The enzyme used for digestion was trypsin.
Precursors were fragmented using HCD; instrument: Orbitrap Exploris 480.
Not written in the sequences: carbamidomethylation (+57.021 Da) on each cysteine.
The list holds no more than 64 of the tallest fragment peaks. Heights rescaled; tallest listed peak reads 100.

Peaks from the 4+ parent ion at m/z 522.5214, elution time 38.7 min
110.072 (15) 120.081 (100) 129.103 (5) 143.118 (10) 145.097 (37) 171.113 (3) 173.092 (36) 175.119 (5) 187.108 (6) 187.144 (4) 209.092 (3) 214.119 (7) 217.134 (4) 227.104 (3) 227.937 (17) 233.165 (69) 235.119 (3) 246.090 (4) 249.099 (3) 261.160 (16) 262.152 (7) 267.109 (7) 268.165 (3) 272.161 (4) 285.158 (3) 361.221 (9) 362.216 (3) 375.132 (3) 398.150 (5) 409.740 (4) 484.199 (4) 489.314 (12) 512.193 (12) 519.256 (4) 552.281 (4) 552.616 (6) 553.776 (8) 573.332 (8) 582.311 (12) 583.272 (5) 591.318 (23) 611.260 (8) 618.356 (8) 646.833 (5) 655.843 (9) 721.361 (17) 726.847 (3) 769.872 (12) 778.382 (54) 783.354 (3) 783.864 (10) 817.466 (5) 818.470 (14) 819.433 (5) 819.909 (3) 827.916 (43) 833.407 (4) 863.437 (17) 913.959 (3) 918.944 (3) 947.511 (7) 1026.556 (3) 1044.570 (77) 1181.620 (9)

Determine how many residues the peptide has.
Peptide length = 18 residues.

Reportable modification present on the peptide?
None.

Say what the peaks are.
- 175.119: y1+ +R
- 262.152: y2+ +S
- 361.221: y3+ +V
- 489.314: y4+ +K
- 618.356: y5+ +E
- 818.470: y7+ +SL
- 409.740: y7++
- 947.511: y8+ +E
- 1044.570: y9+ +P
- 1181.620: y10+ +H
- 591.318: y10++
- 655.843: y11++ +E
- 721.361: y12++ +M
- 778.382: y13++ +N
- 519.256: y13+++
- 827.916: y14++ +V
- 552.281: y14+++
- 863.437: y15++ +A
- 913.959: y16++ +T
- 261.160: b2+ +FL
- 1026.556: y9-H2O+
- 582.311: y10-H2O++
- 646.833: y11-H2O++
- 769.872: y13-NH3++
- 726.847: b13-NH3++
- 233.165: a2+
- 143.118: int AV-CO
- 145.097: int TA-CO
- 171.113: int AV
- 173.092: int TA
- 187.108: int VS
- 209.092: int PE-H2O
- 214.119: int VN
- 227.104: int PE
- 235.119: int HP
- 246.090: int NM
- 249.099: int EH-H2O
- 267.109: int EH
- 272.161: int TAV
- 285.158: int AVN
- 375.132: int NME
- 398.150: int MEH
- 512.193: int NMEH
- 110.072: Imm-H
- 120.081: Imm-F
- 552.616: y14+++ 13C

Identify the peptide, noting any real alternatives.
FLTAVNMEHPESLEKVSR, probability 99%